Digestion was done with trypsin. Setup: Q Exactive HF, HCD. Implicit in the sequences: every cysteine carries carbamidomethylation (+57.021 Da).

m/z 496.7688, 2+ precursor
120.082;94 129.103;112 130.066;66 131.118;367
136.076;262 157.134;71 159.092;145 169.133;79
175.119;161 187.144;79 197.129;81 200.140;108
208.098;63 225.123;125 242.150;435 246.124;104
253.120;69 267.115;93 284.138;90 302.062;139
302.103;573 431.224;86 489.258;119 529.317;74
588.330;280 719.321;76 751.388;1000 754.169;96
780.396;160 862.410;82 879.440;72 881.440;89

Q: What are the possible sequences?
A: {"LQYVWQR": 0.99}

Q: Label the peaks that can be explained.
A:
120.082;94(?) 129.103;112(?) 130.066;66(?) 131.118;367(?)
136.076;262(imm. Y) 157.134;71(?) 159.092;145(imm. W) 169.133;79(?)
175.119;161(y1) 187.144;79(?) 197.129;81(?) 200.140;108(?)
208.098;63(?) 225.123;125(b2-NH3) 242.150;435(b2) 246.124;104(?)
253.120;69(?) 267.115;93(?) 284.138;90(?) 302.062;139(?)
302.103;573(?) 431.224;86(?) 489.258;119(y3) 529.317;74(?)
588.330;280(y4) 719.321;76(?) 751.388;1000(y5) 754.169;96(?)
780.396;160(?) 862.410;82(?) 879.440;72(y6) 881.440;89(?)

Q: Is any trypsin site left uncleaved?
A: It has none.

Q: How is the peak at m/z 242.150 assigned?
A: m/z 242.150 is identified as b2, representing the first 2 residues (LQ), charge 1+.

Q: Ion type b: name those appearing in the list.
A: b2.